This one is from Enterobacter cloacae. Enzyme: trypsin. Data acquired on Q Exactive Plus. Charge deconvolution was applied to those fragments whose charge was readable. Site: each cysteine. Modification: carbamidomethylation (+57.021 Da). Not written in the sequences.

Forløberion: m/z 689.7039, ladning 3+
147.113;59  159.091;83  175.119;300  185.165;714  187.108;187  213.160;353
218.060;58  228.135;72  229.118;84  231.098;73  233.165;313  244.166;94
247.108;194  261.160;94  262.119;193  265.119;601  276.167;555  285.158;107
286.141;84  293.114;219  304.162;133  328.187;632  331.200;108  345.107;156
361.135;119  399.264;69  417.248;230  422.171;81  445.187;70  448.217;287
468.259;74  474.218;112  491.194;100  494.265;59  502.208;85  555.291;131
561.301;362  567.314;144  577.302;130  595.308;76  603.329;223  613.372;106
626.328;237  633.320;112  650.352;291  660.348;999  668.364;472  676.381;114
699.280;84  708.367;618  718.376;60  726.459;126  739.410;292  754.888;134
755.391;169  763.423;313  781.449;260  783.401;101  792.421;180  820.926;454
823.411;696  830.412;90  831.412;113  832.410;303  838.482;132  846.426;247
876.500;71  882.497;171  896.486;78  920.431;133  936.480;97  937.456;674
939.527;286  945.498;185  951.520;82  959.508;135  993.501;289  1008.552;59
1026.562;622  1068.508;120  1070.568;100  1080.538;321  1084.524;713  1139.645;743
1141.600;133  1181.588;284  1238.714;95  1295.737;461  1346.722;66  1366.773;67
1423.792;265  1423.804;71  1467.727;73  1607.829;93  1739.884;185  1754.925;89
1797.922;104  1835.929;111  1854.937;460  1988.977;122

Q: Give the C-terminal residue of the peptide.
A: Lysine (K)

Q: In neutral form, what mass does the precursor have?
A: The m/z less the proton mass (1.00728), all multiplied by 3, is 2066.090 Da.

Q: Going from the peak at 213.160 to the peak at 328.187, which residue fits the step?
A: A gap of 115.027 fits aspartate (D), residue mass 115.027.

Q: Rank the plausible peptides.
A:
  VLDVGCGAGVLSTVLASHSPK (high)

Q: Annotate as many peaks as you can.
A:
m/z 147.113: y1
m/z 244.166: y2
m/z 331.200: y3
m/z 468.259: y4
m/z 555.291: y5
m/z 626.328: y6
m/z 739.410: y7
m/z 838.482: y8
m/z 939.527: y9
m/z 1026.562: y10
m/z 1139.645: y11
m/z 1238.714: y12
m/z 1295.737: y13
m/z 1366.773: y14
m/z 1423.792: y15
m/z 792.421: y16^2
m/z 820.926: y17^2
m/z 1854.937: y19
m/z 213.160: b2
m/z 328.187: b3
m/z 1008.552: y10-18
m/z 185.165: a2
m/z 228.135: internal AGV
m/z 285.158: internal GAGV

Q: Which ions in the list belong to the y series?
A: y1, y2, y3, y4, y5, y6, y7, y8, y9, y10, y11, y12, y13, y14, y15, y16, y17 and y19.